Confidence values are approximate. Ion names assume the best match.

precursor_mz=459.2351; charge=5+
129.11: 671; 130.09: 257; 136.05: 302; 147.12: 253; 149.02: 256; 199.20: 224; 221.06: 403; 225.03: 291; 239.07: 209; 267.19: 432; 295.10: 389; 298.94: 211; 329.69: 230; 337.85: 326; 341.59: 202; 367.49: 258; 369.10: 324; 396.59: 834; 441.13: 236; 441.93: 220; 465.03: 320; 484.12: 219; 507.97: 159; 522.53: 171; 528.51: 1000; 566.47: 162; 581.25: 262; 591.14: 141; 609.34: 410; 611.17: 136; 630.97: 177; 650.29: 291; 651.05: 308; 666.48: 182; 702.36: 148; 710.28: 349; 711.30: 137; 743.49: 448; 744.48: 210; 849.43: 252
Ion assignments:
147.12: y1
295.10: y5(2+)
702.36: y6
849.43: y7
650.29: y11(2+)
743.49: y13(2+)
528.51: y14(3+)
609.34: b5
710.28: b6
129.11: y1-H2O
581.25: a5
136.05: imm(Y)
711.30: b6 M+1
Potential peptides: {"TYRGMTPGEAEIHFLENAKK": "99%"}
Molecular formula: C101H158N28O31S
Calculated mass: 2291.1369 Da
Error: +1.0 ppm
Intensity explained: 41%
Backbone bonds with an ion: 8 of 19
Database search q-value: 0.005
Protein's organism: Mus musculus
Neutral mass: 2291.139 Da

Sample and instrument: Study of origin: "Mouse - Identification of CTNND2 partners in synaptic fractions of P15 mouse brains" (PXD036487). Species: Mus musculus. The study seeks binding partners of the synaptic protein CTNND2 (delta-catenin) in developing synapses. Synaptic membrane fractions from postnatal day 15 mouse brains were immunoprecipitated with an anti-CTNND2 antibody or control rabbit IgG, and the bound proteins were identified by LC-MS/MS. The proteins underwent trypsin digestion. How were the spectra acquired? On Orbitrap Fusion, using HCD. Fragment m/z values are accurate only to about 0.5.